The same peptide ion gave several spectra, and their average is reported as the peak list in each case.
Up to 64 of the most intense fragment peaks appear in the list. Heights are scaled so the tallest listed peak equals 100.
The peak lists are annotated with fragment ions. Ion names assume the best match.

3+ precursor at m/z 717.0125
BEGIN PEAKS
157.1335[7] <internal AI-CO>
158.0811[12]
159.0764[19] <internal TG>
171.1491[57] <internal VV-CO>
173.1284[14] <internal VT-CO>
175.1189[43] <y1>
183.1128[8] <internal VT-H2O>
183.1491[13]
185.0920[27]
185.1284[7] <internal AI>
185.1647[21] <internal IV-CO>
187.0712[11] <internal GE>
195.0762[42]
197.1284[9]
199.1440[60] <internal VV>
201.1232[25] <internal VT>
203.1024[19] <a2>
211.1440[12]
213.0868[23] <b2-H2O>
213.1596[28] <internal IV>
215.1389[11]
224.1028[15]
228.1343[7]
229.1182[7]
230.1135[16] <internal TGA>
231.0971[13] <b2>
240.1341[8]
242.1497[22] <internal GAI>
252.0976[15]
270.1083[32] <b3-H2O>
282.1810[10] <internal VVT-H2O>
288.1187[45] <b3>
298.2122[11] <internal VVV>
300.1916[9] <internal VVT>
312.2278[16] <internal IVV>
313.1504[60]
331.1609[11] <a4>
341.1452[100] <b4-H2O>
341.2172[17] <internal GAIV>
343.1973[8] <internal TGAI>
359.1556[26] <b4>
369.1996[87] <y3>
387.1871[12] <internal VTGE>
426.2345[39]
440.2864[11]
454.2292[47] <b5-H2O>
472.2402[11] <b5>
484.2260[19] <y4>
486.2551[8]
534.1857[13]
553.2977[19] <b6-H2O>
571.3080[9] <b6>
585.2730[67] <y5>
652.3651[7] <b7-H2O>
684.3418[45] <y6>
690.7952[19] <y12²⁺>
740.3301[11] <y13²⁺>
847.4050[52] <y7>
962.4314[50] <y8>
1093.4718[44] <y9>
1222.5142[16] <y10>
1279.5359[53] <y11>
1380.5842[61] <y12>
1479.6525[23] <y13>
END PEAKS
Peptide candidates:
- ETGAIVVVTGEMDYVTDGHR (99%)
Explained intensity: 81%
Backbone bonds with an ion: 17 of 19
Source protein: Hydroxyethylthiazole kinase (thiM, P76423)
Residues: 163-182
Taxon: Escherichia coli

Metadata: The biological material was derived from Escherichia coli. Fragmentation used: HCD.